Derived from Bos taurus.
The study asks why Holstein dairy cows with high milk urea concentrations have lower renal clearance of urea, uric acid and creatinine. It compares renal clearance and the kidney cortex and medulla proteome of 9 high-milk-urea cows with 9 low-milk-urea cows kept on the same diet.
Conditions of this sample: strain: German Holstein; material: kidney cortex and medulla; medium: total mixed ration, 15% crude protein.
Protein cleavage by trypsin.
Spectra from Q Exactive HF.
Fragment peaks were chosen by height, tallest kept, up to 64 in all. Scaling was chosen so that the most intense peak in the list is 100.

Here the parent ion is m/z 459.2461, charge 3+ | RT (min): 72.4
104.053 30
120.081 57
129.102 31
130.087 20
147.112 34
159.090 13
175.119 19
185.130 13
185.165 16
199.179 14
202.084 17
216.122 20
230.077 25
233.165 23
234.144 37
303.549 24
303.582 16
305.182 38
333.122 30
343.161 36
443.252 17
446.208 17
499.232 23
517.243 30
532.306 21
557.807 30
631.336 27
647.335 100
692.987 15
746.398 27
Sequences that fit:
1. NSMIALVDNLASK [very high]
Modifications: none
Precursor error: -0.9 ppm
Share of listed intensity explained: 68%
Bond coverage: 11 of 12
Source protein: Unconventional myosin-Id (MYO1D, Q17R14)
Taxon: Bos taurus
Observed mass: 1374.716 Da
Residues whose order the peaks leave open: N9-L10
Assignments: immonium M = 104.053, y1-H2O = 129.102, y1-NH3 = 130.087, y1 = 147.112, IA internal = 185.130, b2 = 202.084, DN internal = 230.077, y2 = 234.144, y3 = 305.182, b3 = 333.122, DNL internal = 343.161, b4 = 446.208, b5-H2O = 499.232, b5 = 517.243, y5 = 532.306, y12++ = 631.336, y6 = 647.335, y7 = 746.398